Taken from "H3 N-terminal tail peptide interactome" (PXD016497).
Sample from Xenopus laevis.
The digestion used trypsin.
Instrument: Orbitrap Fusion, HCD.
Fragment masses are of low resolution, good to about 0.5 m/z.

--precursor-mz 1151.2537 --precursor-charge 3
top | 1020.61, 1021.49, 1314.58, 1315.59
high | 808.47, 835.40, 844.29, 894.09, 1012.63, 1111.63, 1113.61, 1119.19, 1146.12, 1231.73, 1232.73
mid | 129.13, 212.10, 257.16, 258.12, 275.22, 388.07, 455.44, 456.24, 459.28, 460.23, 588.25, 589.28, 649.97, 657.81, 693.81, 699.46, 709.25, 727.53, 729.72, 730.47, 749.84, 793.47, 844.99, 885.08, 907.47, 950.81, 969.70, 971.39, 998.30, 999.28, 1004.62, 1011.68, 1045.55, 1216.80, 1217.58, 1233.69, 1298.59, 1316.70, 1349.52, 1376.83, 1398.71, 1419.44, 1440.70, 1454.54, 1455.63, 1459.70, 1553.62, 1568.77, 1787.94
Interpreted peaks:
y_1-H2O or b_2(2+)	129.13
b_2	257.16
y_2	275.22
b_4	455.44
y_4	459.28
y_5	588.25
y_12(2+)	657.81
y_13-H3PO4(2+)	699.46
b_13(2+)	729.72
b_7	793.47
b_15(2+)	808.47
b_16-NH3(2+) or b_16-H2O(2+)	835.40
b_16(2+)	844.29
b_18(2+)	950.81
y_18(2+)	969.70
y_19(2+)	998.30
b_9	1020.61
b_9+i	1021.49
y_9	1045.55
y_23(2+)	1216.80
y_11	1217.58
b_11	1231.73
y_12	1314.58
b_13-NH3	1440.70
y_15-H3PO4	1568.77
Sequence: KKPTPIQLNPNPEGTAVNGT(ph)PTAETNLEALQK
Match confidence: highly likely
Calculated monoisotopic mass: 3450.7396 Da | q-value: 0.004 | Observed mass: 3450.739 Da